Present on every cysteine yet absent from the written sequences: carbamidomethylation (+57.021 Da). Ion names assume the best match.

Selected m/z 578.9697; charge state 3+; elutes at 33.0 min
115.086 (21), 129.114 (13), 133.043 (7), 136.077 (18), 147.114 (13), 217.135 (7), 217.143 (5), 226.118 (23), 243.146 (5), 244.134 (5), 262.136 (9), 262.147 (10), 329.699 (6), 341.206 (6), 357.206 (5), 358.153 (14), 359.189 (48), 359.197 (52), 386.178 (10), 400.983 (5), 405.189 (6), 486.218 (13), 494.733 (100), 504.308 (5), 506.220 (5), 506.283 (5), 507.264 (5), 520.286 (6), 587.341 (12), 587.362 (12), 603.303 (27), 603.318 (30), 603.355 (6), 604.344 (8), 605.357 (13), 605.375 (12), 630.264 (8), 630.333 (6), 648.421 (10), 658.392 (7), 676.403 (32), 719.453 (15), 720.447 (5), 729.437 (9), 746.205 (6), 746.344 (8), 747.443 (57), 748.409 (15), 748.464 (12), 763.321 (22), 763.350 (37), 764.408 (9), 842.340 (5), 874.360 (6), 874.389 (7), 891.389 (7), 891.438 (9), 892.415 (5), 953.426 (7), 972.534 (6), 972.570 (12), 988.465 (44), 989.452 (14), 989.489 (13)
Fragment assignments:
* 147.114 = y1
* 262.136 = y2
* 359.189 = y3
* 603.318 = y5
* 763.350 = y6
* 891.389 = y7
* 988.465 = y8
* 494.733 = y8++
* 504.308 = b4
* 605.375 = b5
* 676.403 = b6
* 747.443 = b7
* 972.534 = b9
* 244.134 = y2-H2O
* 746.344 = y6-NH3
* 874.389 = y7-NH3
* 486.218 = y8-NH3++
* 587.362 = b5-H2O
* 658.392 = b6-H2O
* 329.699 = b6-H2O++
* 729.437 = b7-H2O
* 719.453 = a7
* 226.118 = internal-PQ
* 630.264 = internal-PQCPF
* 133.043 = immonium C(cam)
* 136.077 = immonium Y
* 720.447 = a7 isotope
* 989.452 = y8 isotope
Rank 1: KVYLTAAPQCPFPDK
Probability correct: 99%
Could also be: none
Modified residues: only the fixed ones | Monoisotopic mass: 1733.8811 Da | Precursor error: +3.6 ppm | Share of listed intensity explained: 60% | Cleavages seen: 10 of 14 | Order taken from the database: K1-L4, P11-F12

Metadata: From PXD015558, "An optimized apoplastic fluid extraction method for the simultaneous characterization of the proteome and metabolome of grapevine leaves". The sample derives from Vitis vinifera. Sample conditions: material: leaf apoplastic fluid; extract: apoplastic proteins, methanol/ammonium acetate precipitated, in-gel trypsin digest. Protein cleavage by trypsin. MS used: TripleTOF 6600.